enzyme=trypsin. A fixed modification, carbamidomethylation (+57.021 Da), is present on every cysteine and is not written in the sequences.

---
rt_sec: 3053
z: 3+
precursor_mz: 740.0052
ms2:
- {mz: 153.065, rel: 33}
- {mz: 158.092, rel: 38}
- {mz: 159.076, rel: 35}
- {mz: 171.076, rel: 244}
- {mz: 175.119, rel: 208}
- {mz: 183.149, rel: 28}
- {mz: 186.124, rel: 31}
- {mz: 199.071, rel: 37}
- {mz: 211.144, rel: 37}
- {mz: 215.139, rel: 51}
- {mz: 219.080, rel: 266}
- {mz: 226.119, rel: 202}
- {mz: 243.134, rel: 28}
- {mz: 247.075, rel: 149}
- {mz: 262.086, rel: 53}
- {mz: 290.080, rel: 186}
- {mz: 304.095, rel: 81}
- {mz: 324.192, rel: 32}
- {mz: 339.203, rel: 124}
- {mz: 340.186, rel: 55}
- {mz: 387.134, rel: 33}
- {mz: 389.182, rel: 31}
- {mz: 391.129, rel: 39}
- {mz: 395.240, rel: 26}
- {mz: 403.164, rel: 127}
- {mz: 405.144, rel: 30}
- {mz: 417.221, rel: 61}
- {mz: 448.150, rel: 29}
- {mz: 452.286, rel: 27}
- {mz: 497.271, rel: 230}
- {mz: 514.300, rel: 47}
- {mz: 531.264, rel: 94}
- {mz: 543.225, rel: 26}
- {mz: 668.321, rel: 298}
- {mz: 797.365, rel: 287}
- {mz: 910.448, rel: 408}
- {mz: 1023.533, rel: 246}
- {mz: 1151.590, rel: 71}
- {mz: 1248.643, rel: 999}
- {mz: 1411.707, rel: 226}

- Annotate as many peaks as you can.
  1248.643 y11, 910.448 y8, 668.321 y6, 797.365 y7, 219.080 a2, 1023.533 y9, 1411.707 y12, 175.119 y1, 226.119 int PQ, 290.080 int CE, 247.075 b2, 403.164 int CEI, 339.203 int PQI, 531.264 y5, 304.095 b3, 1151.590 y10, 417.221 y4, 262.086 int TC, 215.139 int EI-CO, 391.129 int TCE, 158.092 y1-NH3, 159.076 int GT, 387.134 b4-H2O, 389.182 int YPQ, 405.144 b4, 448.150 int GTCE, 243.134 int EI, 452.286 int PQII

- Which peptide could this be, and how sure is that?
  DMGTCEIYPQIIEHNANGR
Confidence: very strong, 99%

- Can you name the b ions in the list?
  b2, b3 and b4.